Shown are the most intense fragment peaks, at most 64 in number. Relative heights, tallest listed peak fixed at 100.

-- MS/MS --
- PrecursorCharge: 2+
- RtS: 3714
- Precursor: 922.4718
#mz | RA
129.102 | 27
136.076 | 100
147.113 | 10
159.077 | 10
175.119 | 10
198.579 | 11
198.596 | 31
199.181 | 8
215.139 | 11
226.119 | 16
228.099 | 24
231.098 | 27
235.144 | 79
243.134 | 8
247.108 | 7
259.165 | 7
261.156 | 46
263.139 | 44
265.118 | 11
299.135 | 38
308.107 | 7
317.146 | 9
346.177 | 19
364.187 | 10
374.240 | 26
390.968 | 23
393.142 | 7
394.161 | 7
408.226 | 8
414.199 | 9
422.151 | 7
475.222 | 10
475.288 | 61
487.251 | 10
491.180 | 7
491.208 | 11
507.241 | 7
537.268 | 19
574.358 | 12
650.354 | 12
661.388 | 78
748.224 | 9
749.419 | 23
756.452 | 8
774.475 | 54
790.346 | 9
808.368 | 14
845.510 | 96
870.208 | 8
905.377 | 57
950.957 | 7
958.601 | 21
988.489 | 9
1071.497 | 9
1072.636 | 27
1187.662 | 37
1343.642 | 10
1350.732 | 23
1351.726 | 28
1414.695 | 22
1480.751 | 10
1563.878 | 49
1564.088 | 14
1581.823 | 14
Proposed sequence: unknown

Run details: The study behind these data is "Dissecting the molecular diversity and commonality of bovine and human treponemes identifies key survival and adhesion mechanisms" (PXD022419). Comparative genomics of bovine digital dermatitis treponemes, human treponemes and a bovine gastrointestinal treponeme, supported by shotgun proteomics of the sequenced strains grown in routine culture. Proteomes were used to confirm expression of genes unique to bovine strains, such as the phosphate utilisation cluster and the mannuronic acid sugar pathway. Sample details: organism: Treponema phagedenis; material: cell pellet. Digestion of the proteins employed trypsin. Mass spectrometer used: Q Exactive.